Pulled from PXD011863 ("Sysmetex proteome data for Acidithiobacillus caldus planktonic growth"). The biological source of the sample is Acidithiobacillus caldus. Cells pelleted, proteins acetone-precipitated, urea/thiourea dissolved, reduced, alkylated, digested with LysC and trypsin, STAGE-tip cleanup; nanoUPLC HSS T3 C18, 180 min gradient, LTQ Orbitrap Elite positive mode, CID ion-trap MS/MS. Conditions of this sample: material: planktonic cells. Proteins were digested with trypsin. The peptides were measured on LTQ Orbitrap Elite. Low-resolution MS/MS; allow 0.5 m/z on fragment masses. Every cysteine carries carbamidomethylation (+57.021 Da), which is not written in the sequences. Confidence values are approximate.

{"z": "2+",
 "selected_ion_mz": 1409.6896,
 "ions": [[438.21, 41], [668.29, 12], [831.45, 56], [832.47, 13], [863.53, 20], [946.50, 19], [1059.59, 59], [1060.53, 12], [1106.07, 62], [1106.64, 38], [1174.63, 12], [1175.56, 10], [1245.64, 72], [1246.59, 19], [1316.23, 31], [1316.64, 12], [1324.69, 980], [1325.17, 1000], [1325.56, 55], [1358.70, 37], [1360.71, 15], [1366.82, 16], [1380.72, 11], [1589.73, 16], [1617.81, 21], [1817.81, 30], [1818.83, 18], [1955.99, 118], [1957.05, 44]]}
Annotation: y6+ at 668.29; y7+ +Y at 831.45; y8+ +D at 946.50; y9+ +L at 1059.59; y10+ +D at 1174.63; y11+ +A at 1245.64; y12+ +I at 1358.70; y14+ +MQ at 1617.81; y17+ +PLQ at 1955.99; y20++ +PSA at 1106.07; y25++ at 1324.69; b10+ at 863.53; y7+ 13C at 832.47; y9+ 13C at 1060.53; y10+ 13C at 1175.56; y11+ 13C at 1246.59; y17+ 13C at 1957.05
Suggested sequence: VAPPAGDPSAPLQMQIADLDYSSYVGR (highly likely, 90%)
Elemental formula: C124H192N32O41S | Monoisotopic mass: 2817.3643 Da | Mass error: +0.1 ppm | Share of listed intensity explained: 55% | Backbone bonds with an ion: 11 of 26 | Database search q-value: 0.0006 | From protein: Large ribosomal subunit assembly factor BipA (bipA, A0A1E7YPX7) | Residues: 194-220 | Neutral mass: 2817.365 Da